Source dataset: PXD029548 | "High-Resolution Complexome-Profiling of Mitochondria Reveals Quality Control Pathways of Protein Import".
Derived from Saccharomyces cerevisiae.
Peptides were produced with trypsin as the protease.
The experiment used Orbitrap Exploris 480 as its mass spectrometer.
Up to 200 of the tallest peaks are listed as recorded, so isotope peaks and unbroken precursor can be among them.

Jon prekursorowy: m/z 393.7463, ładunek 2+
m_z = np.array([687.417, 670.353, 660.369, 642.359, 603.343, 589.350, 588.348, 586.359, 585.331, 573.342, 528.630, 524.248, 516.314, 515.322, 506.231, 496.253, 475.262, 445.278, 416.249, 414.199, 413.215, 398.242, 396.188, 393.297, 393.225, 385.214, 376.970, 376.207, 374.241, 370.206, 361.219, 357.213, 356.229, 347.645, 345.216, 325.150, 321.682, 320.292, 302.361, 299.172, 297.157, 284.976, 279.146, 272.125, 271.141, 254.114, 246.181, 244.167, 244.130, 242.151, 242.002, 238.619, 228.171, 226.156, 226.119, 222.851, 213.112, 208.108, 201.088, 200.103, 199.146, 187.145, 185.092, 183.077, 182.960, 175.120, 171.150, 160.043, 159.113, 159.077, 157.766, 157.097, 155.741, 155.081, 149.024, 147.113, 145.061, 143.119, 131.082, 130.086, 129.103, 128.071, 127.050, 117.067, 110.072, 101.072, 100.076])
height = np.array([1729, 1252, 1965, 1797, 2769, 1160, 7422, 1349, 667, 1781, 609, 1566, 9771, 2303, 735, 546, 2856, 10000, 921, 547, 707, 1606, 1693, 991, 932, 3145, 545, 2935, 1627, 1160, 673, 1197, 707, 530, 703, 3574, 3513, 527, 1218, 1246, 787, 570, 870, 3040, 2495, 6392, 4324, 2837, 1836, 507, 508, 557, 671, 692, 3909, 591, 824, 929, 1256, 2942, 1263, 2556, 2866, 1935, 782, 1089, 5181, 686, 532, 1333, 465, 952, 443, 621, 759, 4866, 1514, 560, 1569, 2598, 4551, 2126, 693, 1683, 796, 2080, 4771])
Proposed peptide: VVINSVR, fairly confident
PTMs: none
Monoisotopic mass: 785.4759 Da
Precursor mass error: +2.7 ppm
Share of listed intensity explained: 13%
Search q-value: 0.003
Taxon: Saccharomyces cerevisiae
Neutral mass: 785.478 Da
Fragment ions:
171.150	a2
175.120	y1
199.146	b2
361.219	y3
475.262	y4
588.348	y5
589.350	y5 M+1
687.417	y6